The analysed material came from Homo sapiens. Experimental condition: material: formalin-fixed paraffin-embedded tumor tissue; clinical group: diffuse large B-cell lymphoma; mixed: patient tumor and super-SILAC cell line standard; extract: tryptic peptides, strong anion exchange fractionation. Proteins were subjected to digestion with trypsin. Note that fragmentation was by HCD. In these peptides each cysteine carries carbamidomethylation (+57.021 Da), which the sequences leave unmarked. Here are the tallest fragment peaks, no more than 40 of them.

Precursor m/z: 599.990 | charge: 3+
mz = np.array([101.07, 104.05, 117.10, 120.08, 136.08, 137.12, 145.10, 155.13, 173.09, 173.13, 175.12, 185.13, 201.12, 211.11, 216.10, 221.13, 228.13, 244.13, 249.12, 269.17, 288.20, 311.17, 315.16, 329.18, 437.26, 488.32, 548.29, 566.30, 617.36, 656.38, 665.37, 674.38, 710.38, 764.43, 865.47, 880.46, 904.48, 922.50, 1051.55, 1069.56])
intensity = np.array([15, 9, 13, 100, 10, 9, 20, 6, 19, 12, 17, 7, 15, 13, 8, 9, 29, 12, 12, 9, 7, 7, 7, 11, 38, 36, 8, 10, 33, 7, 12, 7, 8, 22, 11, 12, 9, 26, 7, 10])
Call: VQSLQATFGTFESILR at M+1
Chance of being right: 90%
Modified residues: none
Calculated mass: 1795.9468 Da
Matched intensity: 73%
Cleavages seen: 10 of 15
Protein: Cytoskeleton-associated protein 4 (CKAP4, Q07065)
Residues: 162-177
Observed mass: 1796.948 Da (M+1 peak)
Residues the ladder does not order: V1-Q2, L4-T7, S13-I14
Peak identities: y1+ (175.12); y2+ (288.20); y4+ (488.32); y5+ (617.36); y6+ (764.43); y7+ (865.47); y8+ (922.50); y9+ (1069.56); b2+ (228.13); b3+ (315.16); y8-H2O+ (904.48); y9-H2O+ (1051.55); b2-NH3+ (211.11); b7-H2O+ (710.38); internal AT-CO (145.10); internal AT (173.09); internal SL-CO (173.13); internal SL (201.12); internal QS (216.10); internal TF-CO (221.13); internal TF (249.12); internal QSL-H2O (311.17); internal QSL (329.18); Q immonium (101.07); F immonium (120.08)